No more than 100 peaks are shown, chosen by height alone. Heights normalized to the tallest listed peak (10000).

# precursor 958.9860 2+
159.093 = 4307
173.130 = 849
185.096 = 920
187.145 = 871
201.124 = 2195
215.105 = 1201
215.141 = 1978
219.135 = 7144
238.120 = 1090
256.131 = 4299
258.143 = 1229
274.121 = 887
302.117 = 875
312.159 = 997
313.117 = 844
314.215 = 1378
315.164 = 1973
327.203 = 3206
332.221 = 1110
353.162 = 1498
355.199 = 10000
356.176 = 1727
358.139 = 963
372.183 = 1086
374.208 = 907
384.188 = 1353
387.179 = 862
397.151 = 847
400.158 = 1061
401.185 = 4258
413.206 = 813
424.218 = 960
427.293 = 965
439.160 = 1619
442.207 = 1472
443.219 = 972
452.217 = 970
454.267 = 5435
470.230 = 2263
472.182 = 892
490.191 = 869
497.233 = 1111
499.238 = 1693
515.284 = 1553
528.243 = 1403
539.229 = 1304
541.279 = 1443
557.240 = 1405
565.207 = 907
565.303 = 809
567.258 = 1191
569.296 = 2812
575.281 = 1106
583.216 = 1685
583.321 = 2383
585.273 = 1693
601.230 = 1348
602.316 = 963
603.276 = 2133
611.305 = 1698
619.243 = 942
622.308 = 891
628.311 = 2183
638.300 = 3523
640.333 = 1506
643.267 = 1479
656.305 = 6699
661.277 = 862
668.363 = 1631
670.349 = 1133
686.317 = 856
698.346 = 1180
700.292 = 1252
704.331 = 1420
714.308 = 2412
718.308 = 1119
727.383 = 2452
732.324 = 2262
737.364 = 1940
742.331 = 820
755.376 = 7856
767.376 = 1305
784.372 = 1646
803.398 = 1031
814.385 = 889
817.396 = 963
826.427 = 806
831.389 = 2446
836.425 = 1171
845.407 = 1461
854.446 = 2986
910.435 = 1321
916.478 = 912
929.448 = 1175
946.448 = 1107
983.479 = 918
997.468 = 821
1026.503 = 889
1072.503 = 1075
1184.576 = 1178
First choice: VDWPSAVVEGGSSGSGLLTV
Reliability: near certain, 99%
Mods: none
Molecular formula: C84H133N21O30
Calculated monoisotopic mass: 1915.9527 Da
Precursor error: +2.5 ppm
Residues whose order the peaks leave open: V1-D2, P4-S5, G10-S12, S13-L17, T19-V20
Peaks accounted for: 159.093 [imm W] | 201.124 [y2-H2O] | 215.105 [b2] | 219.135 [y2] | 238.120 [int(PSA-H2O)] | 256.131 [int(PSA)] | 314.215 [y3-H2O] | 332.221 [y3] | 355.199 [int(PSAV)] | 401.185 [b3] | 427.293 [y4-H2O] | 454.267 [int(PSAVV)] | 567.258 [b5-H2O] | 585.273 [b5] | 628.311 [a6] | 638.300 [b6-H2O] | 656.305 [b6] | 727.383 [a7] | 737.364 [b7-H2O] | 755.376 [b7] | 836.425 [b8-H2O] | 854.446 [b8] | 916.478 [y11-H2O] | 983.479 [b9] | 1184.576 [b12]

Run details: Digestion of the proteins employed trypsin. Mass spectrometer used: impact II.